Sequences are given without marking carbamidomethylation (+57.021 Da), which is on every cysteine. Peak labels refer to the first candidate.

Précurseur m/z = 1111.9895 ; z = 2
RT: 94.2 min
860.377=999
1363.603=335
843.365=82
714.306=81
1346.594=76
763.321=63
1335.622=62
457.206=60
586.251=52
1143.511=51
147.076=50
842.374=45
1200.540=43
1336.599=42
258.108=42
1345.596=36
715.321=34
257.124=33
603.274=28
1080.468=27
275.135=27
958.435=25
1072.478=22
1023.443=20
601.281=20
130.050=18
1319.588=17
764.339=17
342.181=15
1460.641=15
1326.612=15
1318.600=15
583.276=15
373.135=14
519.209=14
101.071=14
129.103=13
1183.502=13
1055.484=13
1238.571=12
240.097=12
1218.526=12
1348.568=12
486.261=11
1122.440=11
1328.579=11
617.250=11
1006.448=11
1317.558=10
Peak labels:
101.071: immonium Q
130.050: y1-17
147.076: y1
257.124: y2-18
258.108: y2-17
275.135: y2
342.181: internal PPF
373.135: internal DEQ
457.206: internal PPFD
486.261: b4
519.209: y4
583.276: b5-18
586.251: internal PPFDE
601.281: b5
714.306: internal PPFDEQ
763.321: y6
842.374: y7-18
860.377: y7
958.435: b8
1023.443: y8
1072.478: b9
1080.468: y9
1143.511: b10
1183.502: b11-17
1200.540: b11
1345.596: b12-18
1363.603: b12
1460.641: b13
Assignment: KIDEDIEDNAGYPPFDEQQ, probability 0.99
Molecular formula: C96H139N23O38
Calculated monoisotopic mass: 2221.9651 Da
Error: -0.3 ppm

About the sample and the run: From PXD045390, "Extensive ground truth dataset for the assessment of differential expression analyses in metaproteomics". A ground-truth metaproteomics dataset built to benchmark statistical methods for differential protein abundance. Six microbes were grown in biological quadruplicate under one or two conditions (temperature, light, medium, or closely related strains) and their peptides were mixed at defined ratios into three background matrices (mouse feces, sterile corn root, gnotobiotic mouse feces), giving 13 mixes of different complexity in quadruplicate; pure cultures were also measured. enzyme=trypsin. The measurements used Orbitrap Exploris 480 as the mass spectrometer and HCD for fragmentation.